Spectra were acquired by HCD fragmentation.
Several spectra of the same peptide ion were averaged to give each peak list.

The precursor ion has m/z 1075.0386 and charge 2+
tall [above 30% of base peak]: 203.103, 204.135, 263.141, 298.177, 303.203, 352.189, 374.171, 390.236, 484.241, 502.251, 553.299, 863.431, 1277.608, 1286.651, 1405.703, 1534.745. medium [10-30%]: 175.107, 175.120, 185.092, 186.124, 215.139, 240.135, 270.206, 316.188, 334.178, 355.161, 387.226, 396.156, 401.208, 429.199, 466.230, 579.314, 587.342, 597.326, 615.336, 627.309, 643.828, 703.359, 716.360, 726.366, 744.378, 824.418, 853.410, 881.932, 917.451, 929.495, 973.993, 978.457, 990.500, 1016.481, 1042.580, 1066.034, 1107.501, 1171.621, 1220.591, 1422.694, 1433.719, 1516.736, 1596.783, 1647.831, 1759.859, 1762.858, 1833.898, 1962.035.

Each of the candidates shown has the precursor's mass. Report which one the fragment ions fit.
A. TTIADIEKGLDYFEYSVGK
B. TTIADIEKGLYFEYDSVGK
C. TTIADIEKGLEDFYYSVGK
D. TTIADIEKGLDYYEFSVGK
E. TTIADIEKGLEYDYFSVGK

C: TTIADIEKGLEDFYYSVGK.

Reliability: 99%
Peak annotations:
ion	m/z
a2	175.107
b2-H2O	185.092
y2-H2O	186.124
b2	203.103
y2	204.135
internal TI	215.139
b3-H2O	298.177
y3	303.203
b3	316.188
b4	387.226
y4	390.236
internal TIAD	401.208
internal ADIE	429.199
b5-H2O	484.241
b5	502.251
y5	553.299
a6	587.342
b6-H2O	597.326
b6	615.336
b12++	643.828
y12++	703.359
y6	716.360
b7-H2O	726.366
b7	744.378
y14++	824.418
y7	863.431
y15++	881.932
y16++	917.451
b9	929.495
y17++	973.993
y8	978.457
b10	1042.580
precursor-H2O++	1066.034
y9	1107.501
b11	1171.621
y10	1220.591
y11	1277.608
b12	1286.651
y12	1405.703
b13	1433.719
y13-H2O	1516.736
y13	1534.745
b14	1596.783
y14	1647.831
b15	1759.859
y15	1762.858
y16	1833.898